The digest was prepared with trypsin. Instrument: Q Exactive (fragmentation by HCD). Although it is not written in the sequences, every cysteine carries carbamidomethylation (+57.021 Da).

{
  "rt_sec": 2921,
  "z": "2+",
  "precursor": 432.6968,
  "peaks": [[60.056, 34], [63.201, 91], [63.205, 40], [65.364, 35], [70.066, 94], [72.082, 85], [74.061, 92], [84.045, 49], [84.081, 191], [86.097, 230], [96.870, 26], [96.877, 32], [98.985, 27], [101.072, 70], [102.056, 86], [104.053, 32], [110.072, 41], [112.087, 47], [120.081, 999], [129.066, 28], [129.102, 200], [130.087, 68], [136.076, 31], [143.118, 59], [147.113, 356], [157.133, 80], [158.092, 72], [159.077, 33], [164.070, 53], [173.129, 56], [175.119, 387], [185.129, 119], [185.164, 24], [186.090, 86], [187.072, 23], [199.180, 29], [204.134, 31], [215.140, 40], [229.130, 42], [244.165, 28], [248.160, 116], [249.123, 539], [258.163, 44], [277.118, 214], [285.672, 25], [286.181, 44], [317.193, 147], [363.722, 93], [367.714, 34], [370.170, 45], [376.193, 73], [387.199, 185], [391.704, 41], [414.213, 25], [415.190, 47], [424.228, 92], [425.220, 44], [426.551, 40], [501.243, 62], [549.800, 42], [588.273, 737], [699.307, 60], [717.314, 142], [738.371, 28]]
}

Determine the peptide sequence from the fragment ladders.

A neutral mass of 863.379 Da follows from the precursor at m/z 432.6968 with charge 2+.

Reading the y ions from the C-terminus, with water plus a proton (19.018) as the start:
y1 175.119: +156.101 = R
y3 387.199: +212.080 = a gap (could be D + P, in either order)
y4 501.243: +114.044 = N
y5 588.273: +87.030 = S
y6 717.314: +129.041 = E
Remainder from the last y ion to MH+: 147.07 = F

Combined: FESN(212.080 Da)R. These steps give only the mass of each gap.

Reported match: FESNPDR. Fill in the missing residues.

212.080: PD, 212.080 by calculation
Total: 863.377 Da calculated, 863.379 Da from the precursor.

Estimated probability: 99%
Explained peaks: Imm-P = 70.066 | Imm-E-H2O = 84.045 | Imm-E = 102.056 | Imm-R-NH3 = 112.087 | Imm-F = 120.081 | y1-NH3 = 158.092 | y1 = 175.119 | a2 = 249.123 | b2 = 277.118 | y3-NH3 = 370.170 | y3 = 387.199 | y4 = 501.243 | y5 = 588.273 | y6-H2O = 699.307 | y6 = 717.314